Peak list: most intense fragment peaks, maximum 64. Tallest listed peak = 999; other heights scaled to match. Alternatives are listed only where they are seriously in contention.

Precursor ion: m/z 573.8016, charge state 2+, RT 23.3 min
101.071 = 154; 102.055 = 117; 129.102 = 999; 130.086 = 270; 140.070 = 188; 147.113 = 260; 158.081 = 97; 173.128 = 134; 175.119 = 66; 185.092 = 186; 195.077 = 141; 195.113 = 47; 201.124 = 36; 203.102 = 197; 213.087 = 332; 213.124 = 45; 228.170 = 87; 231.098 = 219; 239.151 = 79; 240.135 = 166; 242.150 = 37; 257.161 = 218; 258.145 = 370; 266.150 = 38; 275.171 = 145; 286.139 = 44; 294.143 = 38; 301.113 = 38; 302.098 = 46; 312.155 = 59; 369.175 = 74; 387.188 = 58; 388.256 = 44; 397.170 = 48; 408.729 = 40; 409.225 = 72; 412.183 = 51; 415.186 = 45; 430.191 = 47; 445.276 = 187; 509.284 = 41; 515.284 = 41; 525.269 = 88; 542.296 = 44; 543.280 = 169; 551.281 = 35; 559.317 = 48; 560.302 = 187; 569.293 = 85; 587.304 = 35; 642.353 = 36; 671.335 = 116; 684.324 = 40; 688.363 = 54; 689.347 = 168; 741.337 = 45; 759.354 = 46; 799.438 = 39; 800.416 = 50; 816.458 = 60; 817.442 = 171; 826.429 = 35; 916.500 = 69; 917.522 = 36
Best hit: ETVKEN[Deamidated]GLQK (0.99)
Modifications: deamidation on N6 | Elemental formula: C48H83N13O19 | Matched intensity: 73% | Bonds covered: 9 of 9 | Neutral mass: 1145.589 Da
Peaks accounted for:
129.102 → y1-H2O
258.145 → y2-NH3
213.087 → b2-H2O
130.086 → y1-NH3
147.113 → y1
231.098 → b2
257.161 → y2-H2O
203.102 → a2
445.276 → y4
560.302 → y5
817.442 → y7
543.280 → y5-NH3
689.347 → y6
101.071 → immonium Q
275.171 → y2
173.128 → internal TV-CO
102.055 → a1
671.335 → y6-H2O
228.170 → internal VK
569.293 → b5-H2O
409.225 → y7++
312.155 → b3-H2O
800.416 → y7-NH3
430.191 → internal KEN[Deamidated]G
302.098 → internal EN[Deamidated]G
759.354 → b7
741.337 → b7-H2O
286.139 → internal N[Deamidated]GL
388.256 → y3
509.284 → y9++
684.324 → b6-H2O
799.438 → y7-H2O
242.150 → internal LQ
201.124 → internal TV
587.304 → b5

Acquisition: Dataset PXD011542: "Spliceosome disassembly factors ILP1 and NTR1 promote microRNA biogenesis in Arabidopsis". Sample source (organism): Arabidopsis thaliana. Recorded for this sample: material: flowers; genotype: ILP1-GFP transgenic; treatment: pull-down with ILP1-GFP bait; extract: GFP-Trap immunoprecipitate. The digest was prepared with trypsin. Which instrument and fragmentation? LTQ Orbitrap Elite and HCD.